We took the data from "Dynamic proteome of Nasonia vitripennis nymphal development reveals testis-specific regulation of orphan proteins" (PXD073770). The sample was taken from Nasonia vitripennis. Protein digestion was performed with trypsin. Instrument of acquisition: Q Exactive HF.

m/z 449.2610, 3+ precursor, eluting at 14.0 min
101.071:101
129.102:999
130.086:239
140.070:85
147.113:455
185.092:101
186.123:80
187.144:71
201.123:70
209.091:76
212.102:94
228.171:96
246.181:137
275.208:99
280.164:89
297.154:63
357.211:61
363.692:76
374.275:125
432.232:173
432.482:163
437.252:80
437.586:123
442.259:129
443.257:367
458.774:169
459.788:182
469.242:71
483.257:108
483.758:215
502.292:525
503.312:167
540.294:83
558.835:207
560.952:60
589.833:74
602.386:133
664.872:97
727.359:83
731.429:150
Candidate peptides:
1. QTISGKEVEVKK (prob. 0.99)
Mods: none
Theoretical neutral mass: 1344.7613 Da
Matched intensity: 65%
Cleavages seen: 8 of 11
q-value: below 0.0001
Protein: RRM domain-containing protein (100120768, A0A7M7LRB5)
Organism: Nasonia vitripennis
Measured neutral mass: 1344.761 Da
Order not fixed by the main ion series: Q1-T2, G5-K6, V8-E9
Fragment matches: 101.071 a1 | 129.102 y1-H2O | 130.086 y1-NH3 | 147.113 y1 | 186.123 int. GK | 201.123 int. IS | 212.102 b2-H2O | 228.171 int. VK | 275.208 y2 | 357.211 y6-H2O²⁺ | 363.692 b7-H2O²⁺ | 374.275 y3 | 443.257 parent-H2O³⁺ | 458.774 y8²⁺ | 469.242 b5-H2O | 502.292 y9²⁺ | 558.835 y10²⁺ | 602.386 y5 | 727.359 b7-NH3 | 731.429 y6